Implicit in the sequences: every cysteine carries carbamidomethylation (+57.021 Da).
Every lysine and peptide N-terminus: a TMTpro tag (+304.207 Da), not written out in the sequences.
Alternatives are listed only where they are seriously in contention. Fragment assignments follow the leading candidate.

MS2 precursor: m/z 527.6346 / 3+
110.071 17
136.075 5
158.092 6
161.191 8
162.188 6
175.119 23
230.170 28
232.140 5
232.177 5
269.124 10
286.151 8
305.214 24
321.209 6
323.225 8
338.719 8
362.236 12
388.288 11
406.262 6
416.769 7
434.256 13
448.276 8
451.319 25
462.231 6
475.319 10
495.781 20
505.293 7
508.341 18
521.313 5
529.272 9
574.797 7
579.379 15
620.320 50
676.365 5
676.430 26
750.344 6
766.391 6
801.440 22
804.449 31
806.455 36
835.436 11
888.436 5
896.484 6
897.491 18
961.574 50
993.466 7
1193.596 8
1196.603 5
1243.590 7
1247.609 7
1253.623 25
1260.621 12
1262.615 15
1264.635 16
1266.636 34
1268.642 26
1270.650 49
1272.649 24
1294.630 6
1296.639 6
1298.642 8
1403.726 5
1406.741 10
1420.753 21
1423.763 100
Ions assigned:
- whole tag, 305.214
- y4^2, 338.719
- a1, 406.262
- y5^2, 416.769
- b1, 434.256
- y1, 451.319
- b2, 505.293
- y2, 508.341
- y3, 579.379
- b3, 620.320
- y4, 676.430
- b5-NH3, 888.436
- y6, 961.574
Plausible peptides:
#1 EADERPAGK - 99%
Mods: only the fixed ones | Theoretical neutral mass: 1579.8815 Da | Error: +0.3 ppm | Share of listed intensity explained: 25% | Cleavages seen: 8 of 8 | Source protein: Myoferlin (Myof, Q69ZN7) | Observed mass: 1579.882 Da

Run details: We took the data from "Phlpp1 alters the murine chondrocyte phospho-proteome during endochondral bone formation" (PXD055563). Sample from Mus musculus. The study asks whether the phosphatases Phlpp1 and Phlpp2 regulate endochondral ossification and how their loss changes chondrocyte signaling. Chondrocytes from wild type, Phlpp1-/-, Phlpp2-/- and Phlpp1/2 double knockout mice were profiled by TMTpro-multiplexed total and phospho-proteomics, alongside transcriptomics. Conditions of this sample: material: chondrocytes; extract: total protein (unenriched); fraction: 05. Digested with trypsin. The mass spectrometer was Orbitrap Fusion Lumos.